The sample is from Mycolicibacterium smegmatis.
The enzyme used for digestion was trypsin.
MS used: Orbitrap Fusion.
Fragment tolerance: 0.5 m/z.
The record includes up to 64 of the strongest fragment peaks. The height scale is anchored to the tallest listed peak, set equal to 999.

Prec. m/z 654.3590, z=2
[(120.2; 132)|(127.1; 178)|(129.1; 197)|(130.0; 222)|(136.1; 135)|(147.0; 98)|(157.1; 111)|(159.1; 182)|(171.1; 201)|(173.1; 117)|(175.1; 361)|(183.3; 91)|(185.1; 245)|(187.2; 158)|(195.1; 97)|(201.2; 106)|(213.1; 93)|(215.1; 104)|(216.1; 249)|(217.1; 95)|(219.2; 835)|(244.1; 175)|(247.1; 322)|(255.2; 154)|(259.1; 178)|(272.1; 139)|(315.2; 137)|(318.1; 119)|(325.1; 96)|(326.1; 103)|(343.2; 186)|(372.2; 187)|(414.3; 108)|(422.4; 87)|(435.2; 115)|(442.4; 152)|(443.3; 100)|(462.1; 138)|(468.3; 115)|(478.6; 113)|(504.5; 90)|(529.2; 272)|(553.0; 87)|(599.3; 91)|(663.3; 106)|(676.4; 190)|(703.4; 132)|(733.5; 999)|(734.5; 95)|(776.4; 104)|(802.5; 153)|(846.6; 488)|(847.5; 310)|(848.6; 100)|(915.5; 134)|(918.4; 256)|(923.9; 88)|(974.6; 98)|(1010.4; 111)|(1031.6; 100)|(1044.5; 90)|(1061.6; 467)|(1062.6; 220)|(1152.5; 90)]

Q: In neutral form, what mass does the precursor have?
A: A neutral mass of 1306.703 Da follows from (m/z − 1.00728) × 2.

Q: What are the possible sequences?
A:
1) FVSQLGFSVAPR (prob. 99%)

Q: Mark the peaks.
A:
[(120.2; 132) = ?|(127.1; 178) = ?|(129.1; 197) = ?|(130.0; 222) = ?|(136.1; 135) = ?|(147.0; 98) = ?|(157.1; 111) = y1-H2O|(159.1; 182) = ?|(171.1; 201) = ?|(173.1; 117) = ?|(175.1; 361) = y1|(183.3; 91) = ?|(185.1; 245) = ?|(187.2; 158) = ?|(195.1; 97) = ?|(201.2; 106) = ?|(213.1; 93) = ?|(215.1; 104) = ?|(216.1; 249) = ?|(217.1; 95) = ?|(219.2; 835) = a2|(244.1; 175) = ?|(247.1; 322) = b2|(255.2; 154) = y2-NH3|(259.1; 178) = ?|(272.1; 139) = y2|(315.2; 137) = ?|(318.1; 119) = ?|(325.1; 96) = y3-H2O|(326.1; 103) = y3-NH3|(343.2; 186) = y3|(372.2; 187) = ?|(414.3; 108) = ?|(422.4; 87) = ?|(435.2; 115) = ?|(442.4; 152) = y4|(443.3; 100) = ?|(462.1; 138) = b4|(468.3; 115) = ?|(478.6; 113) = ?|(504.5; 90) = ?|(529.2; 272) = y5|(553.0; 87) = ?|(599.3; 91) = ?|(663.3; 106) = ?|(676.4; 190) = y6|(703.4; 132) = ?|(733.5; 999) = y7|(734.5; 95) = y7 M+1|(776.4; 104) = ?|(802.5; 153) = ?|(846.6; 488) = y8|(847.5; 310) = y8 M+1|(848.6; 100) = ?|(915.5; 134) = ?|(918.4; 256) = ?|(923.9; 88) = ?|(974.6; 98) = y9|(1010.4; 111) = ?|(1031.6; 100) = ?|(1044.5; 90) = ?|(1061.6; 467) = y10|(1062.6; 220) = y10 M+1|(1152.5; 90) = ?]

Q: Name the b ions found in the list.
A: b2 and b4.

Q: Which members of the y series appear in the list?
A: y1, y2, y3, y4, y5, y6, y7, y8, y9 and y10.

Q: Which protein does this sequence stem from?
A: Poly(A) polymerase PcnA (pcnB, I7GBZ5), residues 190 to 201.